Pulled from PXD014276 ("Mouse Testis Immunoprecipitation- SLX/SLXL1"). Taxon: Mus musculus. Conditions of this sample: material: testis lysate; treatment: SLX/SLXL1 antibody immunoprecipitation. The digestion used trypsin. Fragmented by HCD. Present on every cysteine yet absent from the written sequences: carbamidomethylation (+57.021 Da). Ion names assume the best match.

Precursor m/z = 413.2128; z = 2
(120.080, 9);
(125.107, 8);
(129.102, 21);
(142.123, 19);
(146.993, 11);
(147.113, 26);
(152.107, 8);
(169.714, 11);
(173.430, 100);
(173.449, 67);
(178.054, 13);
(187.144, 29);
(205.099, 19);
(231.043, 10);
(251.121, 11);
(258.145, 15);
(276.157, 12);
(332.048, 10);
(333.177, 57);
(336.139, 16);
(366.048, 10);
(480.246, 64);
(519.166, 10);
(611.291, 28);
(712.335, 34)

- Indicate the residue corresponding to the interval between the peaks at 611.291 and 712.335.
  Spacing 101.044 -> threonine (T), residue mass 101.048.

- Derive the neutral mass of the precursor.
  In daltons, 824.411, from (m/z − 1.00728) × 2.

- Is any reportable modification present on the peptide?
  No, there is none to report.

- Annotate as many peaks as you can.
  120.080: F immonium
129.102: y1-H2O
147.113: y1
187.144: a2
258.145: y2-H2O
276.157: y2
336.139: internal GFM
611.291: y5
712.335: y6

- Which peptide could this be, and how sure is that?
  LTGFMEK (fairly confident, 95%)

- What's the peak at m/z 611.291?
  mz=611.291; ion=y5; description=the last 5 residues (GFMEK), charge 1+

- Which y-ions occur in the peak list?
  y1, y2, y5 and y6.